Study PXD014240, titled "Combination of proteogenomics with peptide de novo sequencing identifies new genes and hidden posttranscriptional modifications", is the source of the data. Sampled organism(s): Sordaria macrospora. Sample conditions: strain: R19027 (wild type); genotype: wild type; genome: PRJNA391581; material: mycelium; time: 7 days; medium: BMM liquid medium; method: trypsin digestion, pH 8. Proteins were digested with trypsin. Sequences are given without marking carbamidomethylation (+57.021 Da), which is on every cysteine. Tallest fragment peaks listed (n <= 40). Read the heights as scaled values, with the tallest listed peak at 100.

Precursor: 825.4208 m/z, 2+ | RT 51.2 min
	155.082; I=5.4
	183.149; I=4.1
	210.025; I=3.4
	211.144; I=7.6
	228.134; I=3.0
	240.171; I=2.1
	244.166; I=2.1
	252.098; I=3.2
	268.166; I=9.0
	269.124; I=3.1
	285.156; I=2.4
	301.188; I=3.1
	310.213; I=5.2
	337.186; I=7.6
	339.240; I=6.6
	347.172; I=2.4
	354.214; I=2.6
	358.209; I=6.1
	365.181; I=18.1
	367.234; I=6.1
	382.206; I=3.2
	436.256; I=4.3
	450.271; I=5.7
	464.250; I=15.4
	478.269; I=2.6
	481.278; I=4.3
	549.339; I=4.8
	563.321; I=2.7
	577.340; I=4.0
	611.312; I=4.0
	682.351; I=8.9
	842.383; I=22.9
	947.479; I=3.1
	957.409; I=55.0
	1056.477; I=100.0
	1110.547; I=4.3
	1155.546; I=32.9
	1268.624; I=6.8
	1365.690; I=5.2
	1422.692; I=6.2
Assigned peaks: 244.17 is y2 | 301.19 is y3 | 358.21 is y4 | 611.31 is y7 | 682.35 is y8 | 842.38 is y9 | 957.41 is y10 | 1056.48 is y11 | 1155.55 is y12 | 1268.62 is y13 | 1365.69 is y14 | 1422.69 is y15 | 228.13 is b2 | 285.16 is b3 | 382.21 is b4 | 365.18 is b4-NH3 | 478.27 is b5-NH3 | 577.34 is b6-NH3 | 354.21 is a4 | 155.08 is internal-GP | 183.15 is internal-PL-CO | 211.14 is internal-PL | 268.17 is internal-GPL | 269.12 is internal-NGP | 310.21 is internal-PLV | 367.23 is internal-GPLV
Peptide: INGPLVVDCAN[Ammonia-loss]GVGGPK (confidence 70%) / another sequence or form (confidence 30%)
Observed mass: 1648.827 Da